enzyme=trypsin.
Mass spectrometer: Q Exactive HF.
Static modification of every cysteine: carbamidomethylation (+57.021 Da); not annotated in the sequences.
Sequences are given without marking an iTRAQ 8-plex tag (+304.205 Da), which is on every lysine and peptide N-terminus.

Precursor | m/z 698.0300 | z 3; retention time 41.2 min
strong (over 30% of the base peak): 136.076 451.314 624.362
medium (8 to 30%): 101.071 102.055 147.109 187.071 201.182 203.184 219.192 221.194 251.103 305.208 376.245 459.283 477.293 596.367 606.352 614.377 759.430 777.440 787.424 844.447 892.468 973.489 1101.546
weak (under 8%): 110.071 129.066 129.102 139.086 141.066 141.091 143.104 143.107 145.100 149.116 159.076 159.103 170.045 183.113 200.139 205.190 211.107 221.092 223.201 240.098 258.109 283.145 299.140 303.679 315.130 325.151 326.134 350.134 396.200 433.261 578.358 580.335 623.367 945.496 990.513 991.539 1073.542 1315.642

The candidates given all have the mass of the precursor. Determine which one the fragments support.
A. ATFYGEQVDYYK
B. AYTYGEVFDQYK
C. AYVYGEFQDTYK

A, which is ATFYGEQVDYYK.

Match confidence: near certain
Matched peaks: 101.07 is Q immonium; 102.06 is E immonium; 136.08 is Y immonium; 159.08 is int(GE-CO); 187.07 is int(GE); 221.09 is int(YG); 240.10 is int(EQ-H2O); 258.11 is int(EQ); 315.13 is int(GEQ); 350.13 is int(YGE); 376.25 is b1; 451.31 is y1; 459.28 is b2-H2O; 477.29 is b2; 596.37 is a3; 606.35 is b3-H2O; 614.38 is y2; 624.36 is b3; 759.43 is y3-H2O; 777.44 is y3; 787.42 is b4; 844.45 is b5; 892.47 is y4; 945.50 is a6; 973.49 is b6; 991.54 is y5; 1101.55 is b7; 1315.64 is b9